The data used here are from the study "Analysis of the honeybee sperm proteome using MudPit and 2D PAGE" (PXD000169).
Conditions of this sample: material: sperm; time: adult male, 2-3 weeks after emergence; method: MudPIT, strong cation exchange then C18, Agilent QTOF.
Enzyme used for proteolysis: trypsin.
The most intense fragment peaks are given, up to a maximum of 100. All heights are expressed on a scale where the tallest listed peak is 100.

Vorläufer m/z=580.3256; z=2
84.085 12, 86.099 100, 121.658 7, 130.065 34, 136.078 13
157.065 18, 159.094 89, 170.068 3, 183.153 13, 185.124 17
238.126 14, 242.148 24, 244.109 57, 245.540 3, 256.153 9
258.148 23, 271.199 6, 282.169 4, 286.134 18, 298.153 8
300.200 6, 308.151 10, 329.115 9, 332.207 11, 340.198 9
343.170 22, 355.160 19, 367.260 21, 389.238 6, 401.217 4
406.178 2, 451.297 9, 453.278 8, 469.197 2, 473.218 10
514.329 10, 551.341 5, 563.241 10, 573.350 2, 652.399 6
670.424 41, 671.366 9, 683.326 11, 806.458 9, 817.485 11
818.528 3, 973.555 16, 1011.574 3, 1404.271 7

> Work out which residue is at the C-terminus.
Lysine, K.

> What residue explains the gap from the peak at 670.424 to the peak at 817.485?
For a gap of 147.061, the match is phenylalanine (F), with residue mass 147.068.

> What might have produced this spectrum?
WGVFPIALEK (confident, 99%)

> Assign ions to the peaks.
- y3, 389.238
- y5, 573.350
- y6, 670.424
- y7, 817.485
- y9, 973.555
- b2, 244.109
- b3, 343.170
- y2-H2O, 258.148
- y6-H2O, 652.399
- internal IA, 185.124
- internal GVFP, 401.217
- Imm-L/I, 86.099
- Imm-W, 159.094

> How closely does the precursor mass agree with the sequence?
The calculated value is m/z 580.3291, and the resulting error is -6.1 ppm.

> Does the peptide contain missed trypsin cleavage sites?
None present.

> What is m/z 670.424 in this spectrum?
mz=670.424; ion=y6; description=the last 6 residues (PIALEK), charge 1+

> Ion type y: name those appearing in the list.
y3, y5, y6, y7 and y9.